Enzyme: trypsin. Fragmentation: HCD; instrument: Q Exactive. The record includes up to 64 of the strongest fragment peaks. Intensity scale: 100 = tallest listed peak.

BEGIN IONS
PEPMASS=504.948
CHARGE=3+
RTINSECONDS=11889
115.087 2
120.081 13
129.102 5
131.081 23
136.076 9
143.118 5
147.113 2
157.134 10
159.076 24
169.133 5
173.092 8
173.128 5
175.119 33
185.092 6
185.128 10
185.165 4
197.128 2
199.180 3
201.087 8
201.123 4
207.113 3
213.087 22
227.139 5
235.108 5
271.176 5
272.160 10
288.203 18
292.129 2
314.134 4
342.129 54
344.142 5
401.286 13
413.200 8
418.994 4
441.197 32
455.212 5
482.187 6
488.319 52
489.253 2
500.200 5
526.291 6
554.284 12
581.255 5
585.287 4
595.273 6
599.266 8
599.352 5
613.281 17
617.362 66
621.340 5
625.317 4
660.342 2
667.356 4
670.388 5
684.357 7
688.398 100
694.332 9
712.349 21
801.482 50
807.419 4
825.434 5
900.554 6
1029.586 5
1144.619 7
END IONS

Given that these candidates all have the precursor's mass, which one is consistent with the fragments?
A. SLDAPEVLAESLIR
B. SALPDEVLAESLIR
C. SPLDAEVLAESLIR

The answer is B, SALPDEVLAESLIR. Matches among the b and y ions: 14 for A, 16 for B and 14 for C.

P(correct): 0.99
Peaks accounted for: a2 (131.081); int(AL-28) (157.134); b2 (159.076); int(AE-28) (173.092); int(SL-28) (173.128); y1 (175.119); int(PD-28) (185.092); int(AL) (185.128); int(AE) (201.087); int(SL) (201.123); int(PD) (213.087); y2-17 (271.176); b3 (272.160); y2 (288.203); int(PDE) (342.129); int(DEV) (344.142); y3 (401.286); int(PDEV) (441.197); int(LPDE) (455.212); y4 (488.319); int(PDEVL) (554.284); a6 (585.287); b6-18 (595.273); y5-18 (599.352); b6 (613.281); y5 (617.362); y11^2 (621.340); int(PDEVLA) (625.317); y6-18 (670.388); a7 (684.357); y6 (688.398); b7 (712.349); y7 (801.482); b8-18 (807.419); b8 (825.434); y8 (900.554); y9 (1029.586); y10 (1144.619)